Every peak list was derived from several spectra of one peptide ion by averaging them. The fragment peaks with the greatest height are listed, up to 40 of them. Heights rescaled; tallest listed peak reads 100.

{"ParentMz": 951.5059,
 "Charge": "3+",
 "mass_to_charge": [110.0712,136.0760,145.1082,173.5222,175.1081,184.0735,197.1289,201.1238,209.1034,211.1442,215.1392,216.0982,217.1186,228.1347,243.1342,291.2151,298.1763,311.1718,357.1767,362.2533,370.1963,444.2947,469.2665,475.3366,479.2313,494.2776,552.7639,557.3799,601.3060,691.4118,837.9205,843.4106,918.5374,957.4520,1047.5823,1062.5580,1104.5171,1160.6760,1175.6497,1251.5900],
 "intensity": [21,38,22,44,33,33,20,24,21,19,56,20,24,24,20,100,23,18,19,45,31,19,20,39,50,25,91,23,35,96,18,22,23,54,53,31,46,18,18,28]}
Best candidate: (itraq4)-NNLDQNNFFLLNTIENISELAK(itraq4), probability 99%
Monoisotopic mass: 2851.4960 Da
Bond coverage: 12 of 21
Fragment assignments:
291.2151 y1 +K(itraq4)
362.2533 y2 +A
475.3366 y3 +L
691.4118 y5 +SE
918.5374 y7 +NI
1047.5823 y8 +E
1160.6760 y9 +I
601.3060 b4
843.4106 b6 +QN
957.4520 b7 +N
1104.5171 b8 +F
1251.5900 b9 +F
197.1289 TI-H2O internal
201.1238 IS internal
215.1392 TI internal
216.0982 NT internal
228.1347 NL internal
243.1342 IE internal
357.1767 LDQ internal
145.1082 whole tag

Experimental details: The specimen is from Plasmodium falciparum. Acquired with HCD fragmentation.